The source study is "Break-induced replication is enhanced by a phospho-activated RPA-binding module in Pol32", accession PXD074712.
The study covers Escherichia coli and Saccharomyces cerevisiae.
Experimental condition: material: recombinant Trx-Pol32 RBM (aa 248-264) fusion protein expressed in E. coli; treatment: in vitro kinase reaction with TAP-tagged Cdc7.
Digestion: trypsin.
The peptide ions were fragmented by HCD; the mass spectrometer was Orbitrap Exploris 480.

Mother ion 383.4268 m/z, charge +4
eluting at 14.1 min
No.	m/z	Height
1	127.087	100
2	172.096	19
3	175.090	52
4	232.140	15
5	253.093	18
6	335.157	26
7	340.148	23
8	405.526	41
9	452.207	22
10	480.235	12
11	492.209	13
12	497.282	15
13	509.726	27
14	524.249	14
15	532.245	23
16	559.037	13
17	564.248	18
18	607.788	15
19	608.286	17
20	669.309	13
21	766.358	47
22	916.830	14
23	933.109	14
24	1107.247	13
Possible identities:
1. AMNPVDHPHGGGEGR: firm
PTMs: none
Theoretical neutral mass: 1529.6794 Da
Taxon: Escherichia coli
Measured neutral mass: 1529.678 Da
Residues whose order the peaks leave open: A1-N3, P4-V5, G10-E13, G14-R15
Peaks accounted for: 232.140 -> y(2) +GR, 532.245 -> y(6), 669.309 -> y(7) +H, 335.157 -> y(7)++, 766.358 -> y(8) +P, 452.207 -> y(9)++ +H, 509.726 -> y(10)++ +D, 340.148 -> y(10)+++, 607.788 -> y(12)++ +PV, 405.526 -> y(12)+++, 175.090 -> a(2), 253.093 -> internal-DH, 608.286 -> y(12)++ isotope